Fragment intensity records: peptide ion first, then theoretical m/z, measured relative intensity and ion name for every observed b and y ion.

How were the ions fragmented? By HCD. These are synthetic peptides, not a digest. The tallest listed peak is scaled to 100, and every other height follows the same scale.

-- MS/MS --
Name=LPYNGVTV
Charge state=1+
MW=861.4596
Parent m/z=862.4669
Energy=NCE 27
m/z, Intensität (%), Zuordnung
211.144, 23, b2
219.134, 8, y2
374.207, 18, b3
488.250, 37, b4
489.267, 7, y5
545.272, 32, b5
644.340, 100, b6
652.330, 7, y6
745.388, 30, b7
749.383, 46, y7

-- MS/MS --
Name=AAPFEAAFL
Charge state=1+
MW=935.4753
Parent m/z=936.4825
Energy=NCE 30
m/z, Intensität (%), Zuordnung
143.081, 2, b2
240.134, 10, b3
279.170, 9, y2
387.203, 11, b4
516.245, 100, b5
550.287, 4, y5
587.282, 60, b6
658.320, 33, b7
794.408, 18, y7
805.388, 6, b8

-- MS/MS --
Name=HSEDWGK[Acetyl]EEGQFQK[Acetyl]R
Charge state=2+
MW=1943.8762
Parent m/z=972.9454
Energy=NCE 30
m/z, Intensität (%), Zuordnung
175.119, 38, y1
225.098, 100, b2
345.224, 15, y2
354.141, 24, b3
469.168, 93, b4
473.283, 21, y3
620.352, 30, y4
655.247, 32, b5
712.269, 12, b6
748.410, 12, y5
805.432, 61, y6
882.374, 28, b7
934.474, 51, y7
1011.417, 22, b8
1063.517, 57, y8
1140.459, 18, b9
1233.622, 21, y9
1290.644, 86, y10
1325.539, 12, b11
1476.723, 63, y11
1591.750, 26, y12
1600.666, 4, b13
1720.792, 24, y13
1807.825, 19, y14

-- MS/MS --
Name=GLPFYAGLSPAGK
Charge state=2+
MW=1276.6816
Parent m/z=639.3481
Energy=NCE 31
m/z, Intensität (%), Zuordnung
147.113, 4, y1
171.113, 7, b2
204.134, 6, y2
268.166, 9, b3
372.224, 39, y4
459.256, 17, y5
554.295, 100, y11++
572.340, 4, y6
578.297, 5, b5
629.362, 34, y7
649.334, 6, b6
700.399, 64, y8
863.462, 82, y9
1010.531, 28, y10
1107.583, 18, y11

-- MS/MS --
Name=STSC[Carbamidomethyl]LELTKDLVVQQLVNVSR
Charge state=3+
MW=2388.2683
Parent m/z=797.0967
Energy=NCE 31
m/z, Intensität (%), Zuordnung
175.119, 12, y1
189.087, 11, b2
262.151, 24, y2
361.219, 13, y3
408.240, 2, y7++
436.150, 6, b4
472.270, 7, y8++
475.262, 56, y4
521.804, 3, y9++
549.234, 6, b5
568.269, 25, b10++
571.338, 2, y10++
574.331, 100, y5
624.811, 11, b11++
674.345, 14, b12++
678.276, 9, b6
687.415, 80, y6
723.879, 1, b13++
749.441, 7, y13++
787.908, 3, b14++
799.965, 7, y14++
815.473, 95, y7
851.938, 7, b15++
856.507, 4, y15++
892.408, 9, b8
908.480, 6, b16++
921.028, 12, y16++
943.532, 87, y8
977.570, 6, y17++
1020.503, 4, b9
1042.600, 60, y9
1057.586, 6, y18++
1064.570, 5, b19++
1101.102, 9, y19++
1135.530, 29, b10
1141.669, 13, y10
1248.614, 31, b11
1254.753, 3, y11
1347.682, 24, b12
1369.780, 5, y12
1446.751, 8, b13

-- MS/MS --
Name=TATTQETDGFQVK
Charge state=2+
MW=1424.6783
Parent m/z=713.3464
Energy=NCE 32
m/z, Intensität (%), Zuordnung
147.113, 28, y1
173.092, 92, b2
246.181, 25, y2
274.140, 26, b3
374.240, 21, y3
375.187, 2, b4
397.706, 2, y7++
503.246, 5, b5
521.308, 11, y4
526.256, 8, y9++
576.780, 5, y10++
578.330, 68, y5
627.304, 3, y11++
632.289, 4, b6
693.357, 41, y6
794.404, 77, y7
923.447, 100, y8
1051.505, 43, y9
1152.553, 49, y10
1253.601, 31, y11

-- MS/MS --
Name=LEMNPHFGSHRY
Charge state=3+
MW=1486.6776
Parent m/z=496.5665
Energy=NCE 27
m/z, Intensität (%), Zuordnung
182.081, 12, y1
243.134, 29, b2
338.182, 1, y2
383.685, 1, y6++
452.215, 19, y7++
475.241, 2, y3
488.217, 2, b4
500.741, 60, y8++
557.763, 14, y9++
562.273, 2, y4
619.295, 17, y5
623.283, 100, y10++
687.804, 73, y11++
766.363, 21, y6
903.422, 5, y7
1000.475, 11, y8
1114.518, 1, y9

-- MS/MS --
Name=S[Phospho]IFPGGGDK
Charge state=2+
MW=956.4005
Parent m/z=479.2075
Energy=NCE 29
m/z, Intensität (%), Zuordnung
147.113, 3, y1
265.632, 13, y6++
281.090, 7, b2
319.161, 1, y3
339.166, 18, y7++
376.183, 3, y4
428.158, 3, b3
433.204, 9, y5
530.257, 100, y6
677.325, 39, y7
790.409, 1, y8

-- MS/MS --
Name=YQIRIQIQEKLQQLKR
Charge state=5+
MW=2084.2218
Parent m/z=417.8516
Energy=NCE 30
m/z, Intensität (%), Zuordnung
175.119, 80, y1
208.653, 8, y3++
281.161, 4, b4++
292.129, 44, b2
303.214, 84, y2
305.203, 8, y7+++
336.711, 12, y5++
390.903, 8, y9+++
393.253, 60, y6++
401.732, 8, b6++
416.298, 48, y3
428.598, 16, y10+++
457.301, 72, y7++
521.822, 100, y8++
544.357, 40, y4
561.013, 28, y13+++
585.851, 60, y9++
598.707, 20, y14+++
642.393, 36, y10++
672.415, 36, y5
785.499, 28, y6
802.457, 4, b6
913.594, 8, y7
1042.637, 4, y8

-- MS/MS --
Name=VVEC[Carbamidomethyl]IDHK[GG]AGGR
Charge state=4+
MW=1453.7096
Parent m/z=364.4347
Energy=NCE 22
m/z, Intensität (%), Zuordnung
199.144, 29, b2
247.137, 2, y6+++
289.162, 21, y3
301.672, 7, y5++
328.187, 3, b3
360.199, 24, y4
370.202, 18, y6++
376.517, 9, y9+++
419.532, 17, y10+++
427.540, 2, b11+++
427.715, 44, y7++
452.554, 39, y11+++
484.257, 48, y8++
564.272, 100, y9++
602.337, 6, y5
628.794, 57, y10++
854.423, 3, y7

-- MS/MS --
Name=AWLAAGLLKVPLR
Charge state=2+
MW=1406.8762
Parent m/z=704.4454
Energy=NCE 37
m/z, Intensität (%), Zuordnung
175.119, 18, y1
258.124, 100, b2
363.255, 1, y6++
371.208, 29, b3
385.256, 28, y3
442.245, 8, b4
448.308, 6, y8++
483.827, 10, y9++
484.324, 22, y4
513.282, 1, b5
519.345, 15, y10++
570.303, 7, b6
575.887, 11, y11++
612.419, 31, y5
668.927, 2, y12++
683.388, 5, b7
725.503, 32, y6
838.587, 11, y7
895.609, 64, y8
966.646, 60, y9
1037.683, 78, y10
1150.767, 41, y11